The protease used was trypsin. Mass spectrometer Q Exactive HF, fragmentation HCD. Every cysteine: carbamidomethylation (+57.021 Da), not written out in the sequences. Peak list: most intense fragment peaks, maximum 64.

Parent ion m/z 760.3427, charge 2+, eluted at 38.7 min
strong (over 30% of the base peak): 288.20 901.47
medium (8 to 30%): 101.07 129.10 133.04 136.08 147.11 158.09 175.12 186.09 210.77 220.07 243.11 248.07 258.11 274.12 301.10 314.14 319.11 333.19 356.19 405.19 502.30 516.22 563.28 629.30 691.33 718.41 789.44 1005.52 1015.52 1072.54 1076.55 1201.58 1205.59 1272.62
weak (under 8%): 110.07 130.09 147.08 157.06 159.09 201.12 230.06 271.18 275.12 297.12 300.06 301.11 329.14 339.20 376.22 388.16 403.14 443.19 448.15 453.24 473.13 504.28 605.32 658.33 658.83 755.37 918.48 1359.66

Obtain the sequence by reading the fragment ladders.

Neutral mass 1518.671 Da (precursor m/z 760.3427, 2+).

y ions: C-terminus first, starting mass water plus a proton (19.018):
y1 147.11: +128.09 = K
y2 333.19: +186.08 = W
y4 563.28: +230.09 = a gap, perhaps E + T, or M + V
y5 691.33: +128.05 = Q
y7 901.47: +210.14 = a gap, perhaps L/I + P
y8 1015.52: +114.05 = N
y9 1072.54: +57.02 = G
y10 1201.58: +129.04 = E
y11 1272.62: +71.04 = A
y12 1359.66: +87.04 = S
From the last y ion up to MH+: 160.02 = C(+57.02)

b series from the N-terminal end, starting value H+ (1.007):
b2 248.07: +247.06 = a gap, perhaps C(+57.02) + S
b3 319.11: +71.04 = A
b4 448.15: +129.04 = E

From these steps alone: CSAEGN<210.14>Q<230.09>WK.

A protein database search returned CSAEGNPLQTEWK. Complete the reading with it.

210.14: PL, 210.137 by calculation
230.09: TE, 230.090 by calculation
Whole peptide: calculated 1518.677 Da, measured 1518.671.

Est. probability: 99%
Annotation: 901.47 y7; 1072.54 y9; 319.11 b3; 301.10 b3-H2O; 248.07 b2; 101.07 Imm-Q; 220.07 a2; 563.28 y4; 1272.62 y11; 129.10 y1-H2O; 147.11 y1; 133.04 a1; 333.19 y2; 1201.58 y10; 258.11 int. AEG; 1015.52 y8; 691.33 y5; 159.09 Imm-W; 339.20 int. PLQ; 130.09 y1-NH3; 301.11 int. EGN; 230.06 b2-H2O; 448.15 b4; 1359.66 y12; 755.37 int. PLQTEW; 453.24 int. NPLQ